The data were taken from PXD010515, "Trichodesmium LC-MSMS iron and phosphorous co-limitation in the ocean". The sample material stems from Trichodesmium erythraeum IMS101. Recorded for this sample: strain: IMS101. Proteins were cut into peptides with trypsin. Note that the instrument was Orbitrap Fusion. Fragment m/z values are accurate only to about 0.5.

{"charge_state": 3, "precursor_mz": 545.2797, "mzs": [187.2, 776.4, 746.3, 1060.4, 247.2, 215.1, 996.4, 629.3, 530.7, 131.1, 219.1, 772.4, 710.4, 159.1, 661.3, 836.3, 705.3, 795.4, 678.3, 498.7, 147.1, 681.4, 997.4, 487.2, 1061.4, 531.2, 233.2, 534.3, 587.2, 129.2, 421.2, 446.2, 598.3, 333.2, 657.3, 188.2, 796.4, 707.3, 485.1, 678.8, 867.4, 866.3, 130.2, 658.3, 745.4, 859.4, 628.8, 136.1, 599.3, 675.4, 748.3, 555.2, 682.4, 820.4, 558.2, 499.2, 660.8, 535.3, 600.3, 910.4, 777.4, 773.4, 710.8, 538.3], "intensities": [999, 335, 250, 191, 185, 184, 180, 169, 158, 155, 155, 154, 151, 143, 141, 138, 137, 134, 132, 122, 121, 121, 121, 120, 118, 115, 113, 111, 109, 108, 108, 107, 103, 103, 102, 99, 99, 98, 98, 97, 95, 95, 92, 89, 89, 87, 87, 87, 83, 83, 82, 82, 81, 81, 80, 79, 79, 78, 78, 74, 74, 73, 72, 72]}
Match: TIVFISHDM[Oxidation]QEGLK - 0.99
Elemental formula: C72H116N18O23S
Calculated mass: 1632.8181 Da
Precursor error: -0.5 ppm
Share of listed intensity explained: 31%
Bond coverage: 8 of 13
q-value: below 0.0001
Protein match: Glycine betaine/L-proline ABC transporter, ATPase subunit (Tery_4109, Q10XA7)
Species: Trichodesmium erythraeum
Measured neutral mass: 1632.817 Da
Residues whose order the peaks leave open: T1-I2, I5-S6, D8-Q10, G12-L13
Labelled peaks: 147.1: y1 | 159.1: y3²⁺ | 446.2: y4 | 836.3: y7 | 487.2: y8²⁺ | 587.2: y10²⁺ | 660.8: y11²⁺ | 710.4: y12²⁺ | 215.1: b2 | 678.8: b12-H2O²⁺ | 187.2: a2 | 530.7: y9²⁺ or b9²⁺ | 1060.4: y9 or b9